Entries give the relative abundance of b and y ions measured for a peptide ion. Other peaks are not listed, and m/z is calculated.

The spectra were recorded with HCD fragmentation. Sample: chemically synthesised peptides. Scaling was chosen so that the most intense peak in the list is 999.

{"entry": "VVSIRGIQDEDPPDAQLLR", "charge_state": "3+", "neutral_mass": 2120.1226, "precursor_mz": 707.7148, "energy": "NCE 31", "mz": [175.119, 199.144, 286.176, 288.203, 401.287, 406.735, 427.266, 455.261, 484.780, 512.775, 529.346, 549.301, 555.361, 600.383, 606.815, 703.867, 715.410, 725.467, 812.462, 853.525, 861.942, 909.515, 918.484, 962.000, 968.552, 1011.534, 1024.542, 1097.595, 1153.585, 1212.622, 1268.612], "intensity": [40, 142, 21, 17, 17, 134, 6, 999, 15, 16, 22, 6, 27, 105, 12, 12, 75, 39, 367, 44, 12, 401, 15, 188, 56, 16, 41, 40, 20, 323, 23], "label": ["y1", "b2", "b3", "y2", "y3", "y7++", "b8++", "y8++", "b9++", "y9++", "y4", "b10++", "b5", "y5", "b11++", "b13++", "y6", "b7", "y7", "b8", "y15++", "y8", "y16++", "y17++", "b9", "y18++", "y9", "b10", "y10", "b11", "y11"]}

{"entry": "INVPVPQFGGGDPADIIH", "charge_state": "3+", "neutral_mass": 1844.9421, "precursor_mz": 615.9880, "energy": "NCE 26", "mz": [156.077, 228.134, 269.161, 327.203, 333.184, 424.255, 497.272, 523.324, 549.764, 568.309, 662.320, 665.362, 748.435, 760.381, 809.915, 894.432, 951.453, 1098.521], "intensity": [864, 629, 74, 369, 408, 93, 51, 417, 151, 58, 999, 492, 151, 158, 257, 169, 329, 246], "label": ["y1", "b2", "y2", "b3", "y6++", "b4", "y4", "b5", "y11++", "y5", "y13++", "y6", "b7", "y15++", "y16++", "y9", "y10", "y11"]}

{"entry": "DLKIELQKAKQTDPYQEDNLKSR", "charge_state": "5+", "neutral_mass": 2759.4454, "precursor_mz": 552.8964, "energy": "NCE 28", "mz": [175.119, 229.118, 252.169, 262.151, 309.190, 357.213, 366.704, 390.246, 417.211, 431.225, 432.594, 466.277, 470.297, 495.254, 503.330, 504.619, 576.786, 591.324, 598.299, 599.340, 617.373, 625.312, 640.997, 648.388, 682.826, 698.912, 712.424, 715.367, 721.378, 732.400, 756.425, 861.426, 861.442, 886.483, 989.501], "intensity": [72, 63, 12, 69, 82, 35, 55, 95, 489, 74, 11, 97, 34, 232, 20, 656, 200, 53, 61, 89, 52, 999, 64, 29, 37, 59, 41, 45, 43, 55, 136, 57, 57, 17, 47], "label": ["y1", "b2", "y4++", "y2", "y5++", "b3", "y6++", "y3", "y10+++", "y7++", "b11+++", "b12+++", "b4", "y8++", "y4", "b13+++", "y9++", "b15+++", "y15+++", "b5", "y5", "y10++", "y16+++", "b11++", "y11++", "b12++", "b6", "b18+++", "y18+++", "y6", "b13++", "y14++", "y7", "b15++", "y8"]}

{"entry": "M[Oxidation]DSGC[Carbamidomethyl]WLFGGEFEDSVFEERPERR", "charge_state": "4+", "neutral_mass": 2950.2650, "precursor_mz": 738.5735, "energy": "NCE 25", "mz": [175.119, 263.070, 350.102, 357.212, 421.733, 435.562, 486.254, 516.918, 557.315, 559.789, 565.941, 567.154, 608.955, 627.962, 646.970, 652.839, 695.992, 710.352, 733.687, 753.233, 774.874, 795.713, 842.459, 848.408, 866.317, 868.064, 897.075, 912.929, 935.417, 941.440, 969.951, 1043.485, 1100.027, 1256.471], "intensity": [64, 149, 42, 18, 22, 23, 24, 23, 55, 107, 150, 145, 59, 144, 445, 221, 704, 381, 225, 471, 361, 78, 54, 484, 404, 85, 143, 111, 51, 351, 999, 712, 58, 40], "label": ["y1", "b2", "b3", "y5++", "y6++", "y10+++", "y7++", "y12+++", "y4", "y8++", "y13+++", "b5", "y14+++", "y15+++", "y16+++", "y10++", "y17+++", "y11++", "y18+++", "b6", "y12++", "y19+++", "y6", "y13++", "b7", "y21+++", "y22+++", "y14++", "y23+++", "y15++", "y16++", "y17++", "y18++", "b11"]}